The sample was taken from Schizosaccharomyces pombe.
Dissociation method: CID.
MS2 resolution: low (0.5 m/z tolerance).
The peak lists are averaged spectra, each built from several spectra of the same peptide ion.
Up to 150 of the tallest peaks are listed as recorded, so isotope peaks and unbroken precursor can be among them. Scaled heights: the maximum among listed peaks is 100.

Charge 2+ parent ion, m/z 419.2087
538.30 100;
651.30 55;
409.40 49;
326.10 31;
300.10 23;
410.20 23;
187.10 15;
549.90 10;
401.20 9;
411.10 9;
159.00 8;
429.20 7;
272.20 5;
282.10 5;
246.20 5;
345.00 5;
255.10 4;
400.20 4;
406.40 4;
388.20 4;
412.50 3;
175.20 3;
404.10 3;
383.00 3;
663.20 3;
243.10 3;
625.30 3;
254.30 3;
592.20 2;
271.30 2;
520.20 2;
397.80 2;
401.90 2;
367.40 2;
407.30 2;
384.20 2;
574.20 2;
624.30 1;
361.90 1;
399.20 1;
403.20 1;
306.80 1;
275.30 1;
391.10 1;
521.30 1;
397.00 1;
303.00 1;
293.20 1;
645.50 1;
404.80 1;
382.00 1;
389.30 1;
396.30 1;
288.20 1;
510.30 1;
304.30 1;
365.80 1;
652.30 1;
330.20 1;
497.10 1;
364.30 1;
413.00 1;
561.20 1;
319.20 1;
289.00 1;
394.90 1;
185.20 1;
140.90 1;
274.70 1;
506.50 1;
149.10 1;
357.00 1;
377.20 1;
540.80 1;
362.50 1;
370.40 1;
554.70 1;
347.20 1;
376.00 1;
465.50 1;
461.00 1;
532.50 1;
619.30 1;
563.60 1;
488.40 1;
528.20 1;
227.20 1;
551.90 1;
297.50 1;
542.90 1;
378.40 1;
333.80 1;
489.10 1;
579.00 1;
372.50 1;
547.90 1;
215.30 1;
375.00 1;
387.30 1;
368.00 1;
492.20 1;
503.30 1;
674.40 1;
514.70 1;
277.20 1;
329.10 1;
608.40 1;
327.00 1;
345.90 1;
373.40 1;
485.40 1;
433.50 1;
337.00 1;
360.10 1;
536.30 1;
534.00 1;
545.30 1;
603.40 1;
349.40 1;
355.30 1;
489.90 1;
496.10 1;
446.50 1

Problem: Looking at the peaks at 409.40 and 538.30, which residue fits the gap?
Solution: Difference 128.90, in line with glutamate (E) (residue mass 129.04).

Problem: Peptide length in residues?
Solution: Number of residues: 7.

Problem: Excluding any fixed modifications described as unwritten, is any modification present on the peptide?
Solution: No, none to report.

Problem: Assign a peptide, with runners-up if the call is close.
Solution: DAIEYAR (99%)

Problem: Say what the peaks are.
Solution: 159.00 a2, 175.20 y1, 187.10 b2, 246.20 y2, 272.20 a3, 282.10 b3-H2O, 300.10 b3, 326.10 y5^2, 401.20 a4, 409.40 y3, 429.20 b4, 520.20 y4-H2O, 538.30 y4, 592.20 b5, 651.30 y5, 652.30 y5 M+1, 663.20 b6

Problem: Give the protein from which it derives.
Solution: Dihydroorotate dehydrogenase (quinone), mitochondrial (ura3, P32747), residues 393 to 399.

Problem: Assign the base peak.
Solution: m/z 538.30, ion y4, the last 4 residues (EYAR), charge 1+.

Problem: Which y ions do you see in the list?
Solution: y1, y2, y3, y4 and y5.

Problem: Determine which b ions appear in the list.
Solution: b2, b3, b4, b5 and b6.